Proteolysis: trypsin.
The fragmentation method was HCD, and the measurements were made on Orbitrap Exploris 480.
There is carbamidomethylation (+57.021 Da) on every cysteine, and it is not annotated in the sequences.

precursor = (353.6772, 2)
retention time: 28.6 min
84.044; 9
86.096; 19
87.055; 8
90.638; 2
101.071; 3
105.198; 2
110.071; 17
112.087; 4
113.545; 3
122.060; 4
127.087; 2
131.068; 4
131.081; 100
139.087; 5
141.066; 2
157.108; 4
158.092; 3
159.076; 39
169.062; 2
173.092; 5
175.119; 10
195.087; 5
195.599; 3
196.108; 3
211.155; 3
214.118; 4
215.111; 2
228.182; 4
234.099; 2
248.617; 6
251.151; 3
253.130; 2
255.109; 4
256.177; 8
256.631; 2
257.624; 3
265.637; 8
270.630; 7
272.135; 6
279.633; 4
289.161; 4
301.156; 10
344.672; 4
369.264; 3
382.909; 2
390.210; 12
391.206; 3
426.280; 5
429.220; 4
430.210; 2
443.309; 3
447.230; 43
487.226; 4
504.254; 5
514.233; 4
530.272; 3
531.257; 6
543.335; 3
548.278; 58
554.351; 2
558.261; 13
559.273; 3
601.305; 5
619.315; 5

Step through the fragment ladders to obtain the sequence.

The precursor has m/z 353.6772 and charge 2+, which gives a neutral mass of 705.340 Da.

Reading from the C-terminal end, the y series starts at water plus a proton (19.018):
y1 175.119: +156.101 = R
y2 289.161: +114.042 = N
y3 390.210: +101.049 = T
y4 447.230: +57.020 = G
y5 548.278: +101.048 = T
y6 619.315: +71.037 = A
Taking the last y ion from MH+ leaves 87.03 = S

Matched peptide: SATGTNR. Calculated mass: 705.341 Da.

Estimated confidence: confident
Assigned peaks: 87.055 -> imm. N, 112.087 -> imm. R-NH3, 131.081 -> a(2), 141.066 -> b(2)-H2O, 157.108 -> y(1)-H2O, 158.092 -> y(1)-NH3, 159.076 -> b(2), 173.092 -> internal AT, 175.119 -> y(1), 215.111 -> y(4)-H2O++, 265.637 -> y(5)-H2O++, 272.135 -> y(2)-NH3, 289.161 -> y(2), 301.156 -> y(6)-H2O++, 344.672 -> precursor-H2O++, 390.210 -> y(3), 429.220 -> y(4)-H2O, 447.230 -> y(4), 530.272 -> y(5)-H2O, 548.278 -> y(5), 601.305 -> y(6)-H2O, 619.315 -> y(6)